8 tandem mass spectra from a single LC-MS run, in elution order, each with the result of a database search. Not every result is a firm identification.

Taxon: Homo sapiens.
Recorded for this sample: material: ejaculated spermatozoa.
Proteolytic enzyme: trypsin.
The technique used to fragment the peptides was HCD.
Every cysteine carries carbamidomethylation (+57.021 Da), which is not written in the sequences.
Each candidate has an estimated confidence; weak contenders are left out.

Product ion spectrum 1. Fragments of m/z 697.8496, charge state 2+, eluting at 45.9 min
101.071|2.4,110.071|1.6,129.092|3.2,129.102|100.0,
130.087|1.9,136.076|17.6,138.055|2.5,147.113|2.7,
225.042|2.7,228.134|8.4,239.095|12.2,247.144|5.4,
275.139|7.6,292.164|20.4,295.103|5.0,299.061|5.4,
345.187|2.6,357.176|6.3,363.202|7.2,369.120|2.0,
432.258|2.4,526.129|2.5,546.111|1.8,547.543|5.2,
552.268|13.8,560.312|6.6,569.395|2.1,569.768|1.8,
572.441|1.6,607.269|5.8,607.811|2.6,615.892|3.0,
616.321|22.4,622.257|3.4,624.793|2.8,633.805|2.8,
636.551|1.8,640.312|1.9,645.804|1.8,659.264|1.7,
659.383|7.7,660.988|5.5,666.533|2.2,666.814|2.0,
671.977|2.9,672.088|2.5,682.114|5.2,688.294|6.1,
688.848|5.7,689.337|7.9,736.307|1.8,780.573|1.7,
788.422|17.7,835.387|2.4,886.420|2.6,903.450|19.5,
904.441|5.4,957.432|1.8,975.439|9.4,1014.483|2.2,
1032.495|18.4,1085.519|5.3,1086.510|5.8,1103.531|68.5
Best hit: YKAEDEVQREK
Posterior probability: 0.99
Calculated mass: 1393.6838 Da | Neutral mass: 1393.685 Da
Peak assignments: {"imm Q": 101.07, "y(1)-H2O": 129.10, "y(1)-NH3": 130.09, "imm Y": 136.08, "y(1)": 147.11, "internal VQ": 228.13, "b(2)-NH3": 275.14, "b(2)": 292.16, "b(3)-H2O": 345.19, "internal EVQ": 357.18, "b(3)": 363.20, "y(3)": 432.26, "y(9)²⁺": 552.27, "y(4)": 560.31, "b(5)": 607.27, "y(10)-NH3²⁺": 607.81, "y(10)²⁺": 616.32, "b(10)²⁺": 624.79, "y(5)": 659.38, "precursor-H2O²⁺": 688.85, "precursor-NH3²⁺": 689.34, "b(6)": 736.31, "y(6)": 788.42, "b(7)": 835.39, "y(7)-NH3": 886.42, "y(7)": 903.45, "y(8)-H2O": 1014.48, "y(8)": 1032.50, "y(9)-H2O": 1085.52, "y(9)-NH3": 1086.51, "y(9)": 1103.53}

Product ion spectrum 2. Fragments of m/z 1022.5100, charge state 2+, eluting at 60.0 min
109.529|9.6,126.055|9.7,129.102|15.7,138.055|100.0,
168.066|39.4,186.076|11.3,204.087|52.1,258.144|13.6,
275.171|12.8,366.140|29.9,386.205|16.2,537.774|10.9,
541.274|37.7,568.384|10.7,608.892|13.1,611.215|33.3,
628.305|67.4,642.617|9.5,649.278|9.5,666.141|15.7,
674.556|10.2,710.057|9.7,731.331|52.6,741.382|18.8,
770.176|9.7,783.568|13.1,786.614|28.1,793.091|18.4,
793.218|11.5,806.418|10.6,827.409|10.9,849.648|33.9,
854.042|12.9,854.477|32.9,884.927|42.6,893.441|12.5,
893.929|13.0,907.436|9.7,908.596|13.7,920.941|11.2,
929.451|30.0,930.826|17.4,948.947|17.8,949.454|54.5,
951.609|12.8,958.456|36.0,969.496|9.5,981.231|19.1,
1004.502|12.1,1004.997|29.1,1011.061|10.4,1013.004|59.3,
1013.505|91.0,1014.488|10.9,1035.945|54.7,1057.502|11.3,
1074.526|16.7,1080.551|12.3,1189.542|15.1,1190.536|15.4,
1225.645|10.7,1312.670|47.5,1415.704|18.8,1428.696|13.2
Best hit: GKSGQSADSKQDLLSHEQK isolated at M+1
Posterior probability: 0.90
Calculated mass: 2042.0029 Da | Neutral mass: 2043.005 Da (M+1 peak)
Peak assignments: {"y(1)-H2O": 129.10, "y(2)-NH3": 258.14, "y(2)": 275.17, "y(3)-H2O": 386.21, "y(4)": 541.27, "y(5)": 628.31, "b(8)": 731.33, "y(6)": 741.38, "y(7)": 854.48, "b(17)²⁺": 884.93, "y(17)-NH3²⁺": 920.94, "y(17)²⁺": 929.45, "b(18)²⁺": 948.95, "b(18)²⁺ isotope": 949.45, "y(8)": 969.50, "precursor-H2O²⁺": 1013.00, "precursor-NH3²⁺": 1013.51, "b(11)-NH3": 1057.50, "b(11)": 1074.53, "y(9)-NH3": 1080.55, "b(12)": 1189.54, "b(12) isotope": 1190.54, "y(10)": 1225.65, "y(11)": 1312.67, "b(14)": 1415.70}

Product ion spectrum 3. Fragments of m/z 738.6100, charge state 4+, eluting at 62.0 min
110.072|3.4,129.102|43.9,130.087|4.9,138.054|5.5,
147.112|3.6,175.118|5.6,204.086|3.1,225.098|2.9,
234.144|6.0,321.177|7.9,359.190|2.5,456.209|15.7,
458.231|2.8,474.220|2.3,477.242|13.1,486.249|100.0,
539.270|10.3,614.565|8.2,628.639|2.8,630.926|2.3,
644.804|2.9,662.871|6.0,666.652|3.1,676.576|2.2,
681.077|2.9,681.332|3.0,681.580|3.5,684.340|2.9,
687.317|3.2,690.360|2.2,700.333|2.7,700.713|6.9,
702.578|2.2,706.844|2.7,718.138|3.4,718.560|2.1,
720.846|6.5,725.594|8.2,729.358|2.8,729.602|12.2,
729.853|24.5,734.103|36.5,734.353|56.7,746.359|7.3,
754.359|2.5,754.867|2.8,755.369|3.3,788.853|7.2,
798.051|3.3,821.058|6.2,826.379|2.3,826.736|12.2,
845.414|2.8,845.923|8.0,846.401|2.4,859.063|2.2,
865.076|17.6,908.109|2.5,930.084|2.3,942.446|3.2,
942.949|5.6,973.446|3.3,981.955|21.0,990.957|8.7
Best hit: ETKNSHQNKGHYQNVVDVREEHSSK isolated at M+1
Posterior probability: 0.85
Other possibilities: ETKN(deam)SHQNKGHYQNVVDVREEHSSK (prob. 0.05)
Calculated mass: 2949.4078 Da | Neutral mass: 2950.411 Da (M+1 peak)
Peak assignments (top candidate): {"imm H": 110.07, "y(1)-H2O": 129.10, "y(1)-NH3": 130.09, "y(1)": 147.11, "internal SH": 225.10, "y(2)": 234.14, "y(3)": 321.18, "b(3)": 359.19, "b(4)-NH3": 456.21, "y(4)": 458.23, "y(8)-H2O²⁺": 477.24, "y(8)²⁺": 486.25, "y(16)³⁺": 628.64, "precursor-NH3⁴⁺": 734.10, "precursor-NH3⁴⁺ isotope": 734.35, "y(13)-H2O²⁺": 754.87, "y(13)-NH3²⁺": 755.37, "y(21)³⁺": 826.74, "y(14)²⁺": 845.41, "y(14)²⁺ isotope": 845.92, "y(16)²⁺": 942.45, "y(16)²⁺ isotope": 942.95, "b(17)-NH3²⁺": 981.96}

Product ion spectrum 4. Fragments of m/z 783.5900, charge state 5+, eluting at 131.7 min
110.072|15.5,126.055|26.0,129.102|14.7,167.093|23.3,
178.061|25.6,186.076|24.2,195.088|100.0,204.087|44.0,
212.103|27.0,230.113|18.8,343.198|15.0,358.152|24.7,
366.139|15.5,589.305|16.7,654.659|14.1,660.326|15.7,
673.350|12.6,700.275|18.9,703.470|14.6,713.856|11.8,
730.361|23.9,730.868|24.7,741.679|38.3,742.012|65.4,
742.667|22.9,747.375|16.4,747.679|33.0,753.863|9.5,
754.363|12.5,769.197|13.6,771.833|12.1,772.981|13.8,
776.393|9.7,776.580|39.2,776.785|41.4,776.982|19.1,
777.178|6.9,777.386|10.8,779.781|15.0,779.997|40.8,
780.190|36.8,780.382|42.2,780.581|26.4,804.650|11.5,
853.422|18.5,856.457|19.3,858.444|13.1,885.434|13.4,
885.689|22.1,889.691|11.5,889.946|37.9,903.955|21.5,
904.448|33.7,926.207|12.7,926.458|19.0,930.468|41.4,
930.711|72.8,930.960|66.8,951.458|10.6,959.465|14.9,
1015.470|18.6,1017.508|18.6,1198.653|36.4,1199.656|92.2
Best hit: GHYQNVVEVREEHSSKVQTSLCPAHQDKLQHGSK isolated at M+1
Posterior probability: 0.60
Other possibilities: something unlisted (prob. 0.40)
Neutral mass: 3912.914 Da (M+1 peak)
Peak assignments: {"imm H": 110.07, "y(1)-H2O": 129.10, "a(2)": 167.09, "b(2)": 195.09, "b(3)": 358.15, "y(10)²⁺": 589.31, "b(17)³⁺": 660.33, "y(12)²⁺": 673.35, "precursor-H2O⁵⁺": 779.78, "b(7)-H2O": 780.38, "y(15)²⁺": 853.42, "y(16)²⁺": 903.96, "y(17)-NH3²⁺": 959.47, "y(18)²⁺": 1017.51}

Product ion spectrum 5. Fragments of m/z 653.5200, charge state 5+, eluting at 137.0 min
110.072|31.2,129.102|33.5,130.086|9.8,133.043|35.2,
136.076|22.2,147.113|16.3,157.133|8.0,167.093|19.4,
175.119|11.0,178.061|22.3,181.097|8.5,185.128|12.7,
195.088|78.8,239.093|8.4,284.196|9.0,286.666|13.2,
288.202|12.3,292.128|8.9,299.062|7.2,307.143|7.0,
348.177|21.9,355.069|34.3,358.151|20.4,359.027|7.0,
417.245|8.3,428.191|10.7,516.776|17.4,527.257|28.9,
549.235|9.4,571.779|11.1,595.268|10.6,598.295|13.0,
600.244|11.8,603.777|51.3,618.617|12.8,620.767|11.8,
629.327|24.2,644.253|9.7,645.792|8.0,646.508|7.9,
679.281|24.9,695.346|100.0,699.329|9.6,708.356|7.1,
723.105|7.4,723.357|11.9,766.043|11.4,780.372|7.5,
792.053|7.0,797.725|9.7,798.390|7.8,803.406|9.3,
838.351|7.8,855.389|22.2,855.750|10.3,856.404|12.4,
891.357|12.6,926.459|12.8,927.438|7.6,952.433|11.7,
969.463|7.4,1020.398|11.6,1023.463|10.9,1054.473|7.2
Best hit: GHYQNVVEVREEHSSKVQTSLCPAHQDK isolated at M+1
Posterior probability: 0.90
Calculated mass: 3261.5585 Da | Neutral mass: 3262.564 Da (M+1 peak)
Peak assignments: {"imm H": 110.07, "y(1)-H2O": 129.10, "y(1)-NH3": 130.09, "imm C(cam)": 133.04, "imm Y": 136.08, "y(1)": 147.11, "a(2)": 167.09, "b(2)": 195.09, "internal YQ": 292.13, "y(6)²⁺": 348.18, "b(3)": 358.15, "y(7)²⁺": 428.19, "y(4)": 527.26, "y(5)": 598.30, "y(6)": 695.35, "b(7)-H2O": 780.37, "b(7)": 798.39, "b(21)³⁺": 803.41, "y(7)-NH3": 838.35, "y(24)³⁺": 926.46, "b(8)": 927.44}

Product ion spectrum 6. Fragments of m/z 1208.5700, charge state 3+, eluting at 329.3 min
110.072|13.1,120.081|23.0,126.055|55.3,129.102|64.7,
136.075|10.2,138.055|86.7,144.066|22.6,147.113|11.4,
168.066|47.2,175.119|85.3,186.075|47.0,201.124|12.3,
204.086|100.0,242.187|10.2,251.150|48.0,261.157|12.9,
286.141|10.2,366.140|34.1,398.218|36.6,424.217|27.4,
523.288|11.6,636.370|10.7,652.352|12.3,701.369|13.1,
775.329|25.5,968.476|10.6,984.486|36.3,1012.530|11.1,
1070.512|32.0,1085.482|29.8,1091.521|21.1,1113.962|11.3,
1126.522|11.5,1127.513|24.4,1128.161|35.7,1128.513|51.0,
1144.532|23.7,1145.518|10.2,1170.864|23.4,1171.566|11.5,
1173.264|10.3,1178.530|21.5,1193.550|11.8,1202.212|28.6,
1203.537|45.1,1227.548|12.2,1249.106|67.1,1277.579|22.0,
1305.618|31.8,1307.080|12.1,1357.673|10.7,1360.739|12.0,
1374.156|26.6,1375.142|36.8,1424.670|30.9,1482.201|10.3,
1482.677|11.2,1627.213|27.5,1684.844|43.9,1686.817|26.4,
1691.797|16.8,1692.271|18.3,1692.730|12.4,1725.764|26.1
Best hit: LKECEDTHLGEEVDRNWNEVVTQQYLFDR isolated at M+1
Posterior probability: 0.90
Calculated mass: 3621.6794 Da | Neutral mass: 3622.688 Da (M+1 peak)
Peak assignments: {"imm H": 110.07, "imm F": 120.08, "imm Y": 136.08, "y(1)": 175.12, "b(2)": 242.19, "b(6)": 775.33, "y(15)²⁺": 984.49, "y(8)": 1070.51, "y(17)²⁺": 1091.52, "b(9)": 1126.52, "precursor-H2O³⁺": 1202.21, "b(20)²⁺": 1227.55, "y(20)²⁺": 1249.11, "y(21)²⁺": 1305.62, "y(22)²⁺": 1374.16, "y(23)²⁺": 1424.67, "y(24)²⁺": 1482.20}

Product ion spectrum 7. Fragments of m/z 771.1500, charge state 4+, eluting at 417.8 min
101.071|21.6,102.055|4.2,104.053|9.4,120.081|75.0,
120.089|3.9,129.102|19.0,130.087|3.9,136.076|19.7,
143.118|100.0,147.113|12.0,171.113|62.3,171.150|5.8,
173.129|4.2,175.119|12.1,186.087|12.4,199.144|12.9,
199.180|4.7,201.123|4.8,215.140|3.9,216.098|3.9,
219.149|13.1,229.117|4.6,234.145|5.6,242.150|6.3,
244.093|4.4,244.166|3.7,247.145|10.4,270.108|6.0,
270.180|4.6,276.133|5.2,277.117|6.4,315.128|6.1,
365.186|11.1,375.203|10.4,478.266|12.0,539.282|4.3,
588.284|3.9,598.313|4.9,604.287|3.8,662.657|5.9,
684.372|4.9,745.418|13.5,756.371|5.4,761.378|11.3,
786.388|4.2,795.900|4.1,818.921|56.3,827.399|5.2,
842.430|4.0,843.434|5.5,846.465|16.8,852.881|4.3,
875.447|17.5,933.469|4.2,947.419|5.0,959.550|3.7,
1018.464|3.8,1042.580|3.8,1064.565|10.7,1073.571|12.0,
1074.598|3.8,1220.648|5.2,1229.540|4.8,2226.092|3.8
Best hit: VFQPSPLASQFELPGDFFNLTAEEIKR isolated at M+1
Posterior probability: 0.90
Calculated mass: 3079.5655 Da | Neutral mass: 3080.571 Da (M+1 peak)
Peak assignments: {"imm Q": 101.07, "imm E": 102.06, "imm F": 120.08, "y(1)": 175.12, "a(2)": 219.15, "b(2)": 247.15, "internal PGD": 270.11, "b(3)": 375.20, "y(11)²⁺": 684.37, "y(6)": 745.42, "y(13)-H2O²⁺": 761.38, "y(14)²⁺": 818.92, "y(7)": 846.47, "y(15)²⁺": 875.45, "y(8)": 959.55, "y(10)": 1220.65}

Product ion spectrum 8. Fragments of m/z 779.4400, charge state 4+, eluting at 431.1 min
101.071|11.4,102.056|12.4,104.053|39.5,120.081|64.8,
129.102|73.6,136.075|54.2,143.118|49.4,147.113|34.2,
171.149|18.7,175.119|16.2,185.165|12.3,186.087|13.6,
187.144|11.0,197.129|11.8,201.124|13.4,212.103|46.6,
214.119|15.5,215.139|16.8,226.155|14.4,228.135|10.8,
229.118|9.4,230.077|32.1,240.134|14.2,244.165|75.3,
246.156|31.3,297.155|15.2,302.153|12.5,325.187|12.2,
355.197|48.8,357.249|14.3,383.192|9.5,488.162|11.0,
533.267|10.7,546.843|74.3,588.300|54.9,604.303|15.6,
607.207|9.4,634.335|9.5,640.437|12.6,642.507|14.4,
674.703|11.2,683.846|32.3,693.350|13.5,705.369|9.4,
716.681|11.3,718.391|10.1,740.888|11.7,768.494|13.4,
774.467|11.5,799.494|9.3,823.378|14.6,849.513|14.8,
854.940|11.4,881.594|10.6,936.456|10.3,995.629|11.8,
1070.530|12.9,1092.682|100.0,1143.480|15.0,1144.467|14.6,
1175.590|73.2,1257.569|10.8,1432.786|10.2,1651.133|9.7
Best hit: NDEELN(deam)KLLGGVTIAQGGVLPNIQAVLLPK
Posterior probability: 0.80
Other possibilities: NDEELNKLLGGVTIAQ(deam)GGVLPNIQAVLLPK (prob. 0.10)
These differ only in where the modification sits.
Neutral mass: 3113.731 Da
Peak assignments (top candidate): {"imm Q": 101.07, "imm E": 102.06, "y(1)-H2O": 129.10, "y(1)": 147.11, "internal GGV": 214.12, "y(2)-H2O": 226.16, "internal LGG": 228.14, "b(2)": 230.08, "y(2)": 244.17, "internal LPN": 325.19, "y(3)": 357.25, "b(4)": 488.16, "y(10)²⁺": 546.84, "y(6)": 640.44, "b(13)-H2O²⁺": 683.85, "b(14)-NH3²⁺": 740.89, "y(7)": 768.49, "y(8)": 881.59, "y(9)": 995.63, "b(9)": 1070.53, "y(10)": 1092.68}